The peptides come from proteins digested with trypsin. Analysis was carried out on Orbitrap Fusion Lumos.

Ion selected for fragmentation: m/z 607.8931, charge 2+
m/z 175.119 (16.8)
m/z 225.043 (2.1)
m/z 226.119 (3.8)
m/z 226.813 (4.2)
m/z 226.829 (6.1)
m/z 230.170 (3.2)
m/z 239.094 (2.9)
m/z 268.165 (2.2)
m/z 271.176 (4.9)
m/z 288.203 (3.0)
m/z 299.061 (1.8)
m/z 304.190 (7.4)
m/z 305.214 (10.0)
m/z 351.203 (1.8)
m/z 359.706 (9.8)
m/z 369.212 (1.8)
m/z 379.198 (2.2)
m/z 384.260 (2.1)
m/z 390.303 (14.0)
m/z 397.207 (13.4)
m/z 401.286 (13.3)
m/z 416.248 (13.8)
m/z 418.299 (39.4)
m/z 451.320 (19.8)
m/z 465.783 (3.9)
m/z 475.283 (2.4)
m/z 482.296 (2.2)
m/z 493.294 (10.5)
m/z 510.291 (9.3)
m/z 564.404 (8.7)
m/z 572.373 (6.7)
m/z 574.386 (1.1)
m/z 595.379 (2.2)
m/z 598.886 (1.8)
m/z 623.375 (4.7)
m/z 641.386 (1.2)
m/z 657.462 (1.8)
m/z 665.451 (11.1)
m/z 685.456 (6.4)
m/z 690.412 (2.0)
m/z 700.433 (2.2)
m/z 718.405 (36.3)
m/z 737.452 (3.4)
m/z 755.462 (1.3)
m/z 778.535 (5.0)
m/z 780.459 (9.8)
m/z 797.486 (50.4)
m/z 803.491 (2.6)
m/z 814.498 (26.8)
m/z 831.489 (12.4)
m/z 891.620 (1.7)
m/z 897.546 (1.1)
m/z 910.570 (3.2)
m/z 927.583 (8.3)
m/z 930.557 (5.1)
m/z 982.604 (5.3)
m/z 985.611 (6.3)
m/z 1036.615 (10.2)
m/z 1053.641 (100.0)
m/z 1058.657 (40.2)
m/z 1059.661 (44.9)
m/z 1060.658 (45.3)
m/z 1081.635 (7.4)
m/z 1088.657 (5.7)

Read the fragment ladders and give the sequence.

Converting the precursor at m/z 607.8931 (2+) to neutral mass gives 1213.772 Da.

The y ladder begins at 19.018 (water plus a proton) and is read from the C-terminus:
y1 175.119: +156.101 = R
y2 288.203: +113.084 = L/I
y3 401.286: +113.083 = L/I
y? 700.433: +299.147 = a gap that fits L/I + W (order open)
y? 797.486: +97.053 = P
Gap from the last y ion to MH+: 417.29 = L/I with the terminal +304.21

Series: b; read from: N-terminus; start: a proton (1.007):
b1 418.299: +417.292 = L/I with the terminal +304.21
b3 572.373: +154.074 = a gap that fits G + P (order open)
b4 685.456: +113.083 = L/I
b5 814.498: +129.042 = E
b6 927.583: +113.085 = L/I
MH+ less water exceeds the last b ion by 269.19, corresponding to a gap that fits L/I + R (order open)

Between the cleavages of b 572.373 and y 700.433, by the precursor mass: 57.02 = G

Match = (tmtpro)-LPGLEILR, mass (calc.) = 1213.772 Da. The ladders do not distinguish L from I.

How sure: 99%
Ions assigned:
- y1, 175.119
- internal PGL, 268.165
- y2-NH3, 271.176
- y2, 288.203
- intact tag, 305.214
- y3-NH3, 384.260
- a1, 390.303
- internal PGLE, 397.207
- y3, 401.286
- b1, 418.299
- internal PGLEI, 510.291
- b3, 572.373
- p-H2O++, 598.886
- internal PGLEIL, 623.375
- a4, 657.462
- b4, 685.456
- y6, 700.433
- y7-NH3, 780.459
- y7, 797.486
- b5, 814.498
- b6, 927.583